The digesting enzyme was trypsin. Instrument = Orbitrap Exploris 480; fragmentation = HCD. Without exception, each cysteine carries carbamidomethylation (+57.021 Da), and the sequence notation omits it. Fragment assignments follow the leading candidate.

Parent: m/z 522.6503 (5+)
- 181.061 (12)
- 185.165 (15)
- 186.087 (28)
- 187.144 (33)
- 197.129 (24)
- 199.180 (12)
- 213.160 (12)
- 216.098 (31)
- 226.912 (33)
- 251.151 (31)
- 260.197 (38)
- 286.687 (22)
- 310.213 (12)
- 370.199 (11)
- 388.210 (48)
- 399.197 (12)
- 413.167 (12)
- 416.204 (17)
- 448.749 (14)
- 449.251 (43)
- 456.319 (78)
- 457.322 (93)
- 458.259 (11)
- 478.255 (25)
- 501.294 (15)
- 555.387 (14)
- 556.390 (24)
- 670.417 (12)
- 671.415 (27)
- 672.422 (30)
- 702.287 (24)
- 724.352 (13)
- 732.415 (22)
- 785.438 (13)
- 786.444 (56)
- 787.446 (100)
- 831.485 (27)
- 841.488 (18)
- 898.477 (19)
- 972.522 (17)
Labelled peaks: {"y3": 399.197, "y6": 702.287, "b2": 251.151, "b3": 388.210, "b4": 501.294, "b3-H2O": 370.199}
First choice: IHHLVAIAM[+15.9949]AHEM[+15.9949]GHNLGMDHDK (prob. 55%)
Measured neutral mass: 2608.215 Da